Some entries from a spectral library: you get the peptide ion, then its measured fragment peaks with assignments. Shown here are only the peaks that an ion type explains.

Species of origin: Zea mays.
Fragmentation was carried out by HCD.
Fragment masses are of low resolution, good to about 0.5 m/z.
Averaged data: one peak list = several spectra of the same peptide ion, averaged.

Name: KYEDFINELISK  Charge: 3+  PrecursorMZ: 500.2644
796.5/16(b6)  704.5/33(y6 M+1)  703.5/96(y6)  684.4/43(b5 M+1)  683.4/100(b5)
665.4/23(b5-H2O)  589.5/27(y5)  571.4/9(y5-H2O)  537.4/15(b4 M+1)  536.3/49(b4)
518.3/18(b4-H2O)  461.4/12(y4 M+1)  460.4/33(y4)  422.2/12(b3 M+1)  421.3/30(b3)
403.2/17(b3-H2O)  347.2/47(y3)  329.3/17(y3-H2O)  292.2/14(b2)  234.2/89(y2)
147.2/26(y1)
Confidence: confident

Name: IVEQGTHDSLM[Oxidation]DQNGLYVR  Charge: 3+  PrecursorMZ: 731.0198
1426.8/10(y12)  1112.6/15(y9 M+1)  1111.6/20(y9)  1080.7/11(b10)  1039.7/21(y18^2+)
1030.7/10(y18-H2O^2+)  990.2/42(y17^2+)  981.2/45(y17-H2O^2+)  967.5/13(b9)  965.6/20(y8 M+1)
964.6/44(y8)  861.7/19(y15^2+)  850.4/27(y7 M+1)  849.6/49(y7)  832.5/37(y7-NH3 or y14^2+)
821.5/10(b15^2+)  782.6/17(y13^2+)  737.5/13(a7)  722.4/20(y6 M+1)  721.5/57(y6)
608.5/21(y5 M+1)  607.5/48(y5)  550.4/13(y4)  437.3/34(y3)  342.3/10(b3)
274.3/16(y2)  213.2/38(b2)  185.2/100(a2)  175.2/33(y1)  136.0/16(immonium Y)
Confidence: confident

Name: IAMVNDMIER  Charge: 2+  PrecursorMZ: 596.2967
1079.6/16(y9 M+1)  1078.6/40(y9)  1008.6/22(y8 M+1)  1007.6/68(y8)  877.5/17(y7 M+1)
876.5/67(y7)  859.5/4(y7-NH3)  778.5/20(y6 M+1)  777.4/100(y6)  760.5/10(y6-NH3)
664.4/3(y5 M+1)  663.4/17(y5)  587.5/4(parent-H2O^2+)  549.4/6(y4 M+1)  548.3/29(y4)
504.3/4(y8^2+)  438.8/3(y7^2+)  417.4/8(y3)  400.2/3(y3-NH3)  387.4/4(a4)
316.2/16(b3)  304.3/6(y2)  287.2/3(y2-NH3)  185.1/57(b2)  175.2/23(y1)
157.1/37(a2 or y1-H2O)
Confidence: confident

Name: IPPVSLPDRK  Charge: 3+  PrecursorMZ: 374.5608
911.7/14(y8)  814.6/27(y7)  716.6/31(y6 M+1)  715.5/100(y6)  516.3/15(y4 M+1)
515.4/100(y4)  504.9/12(y9^2+)  456.4/28(y8^2+)  418.2/16(y3)  303.3/41(y2)
258.3/30(y4^2+)  211.2/15(b2)  183.2/31(a2)  152.1/12(y2^2+)  147.1/41(y1)
Confidence: confident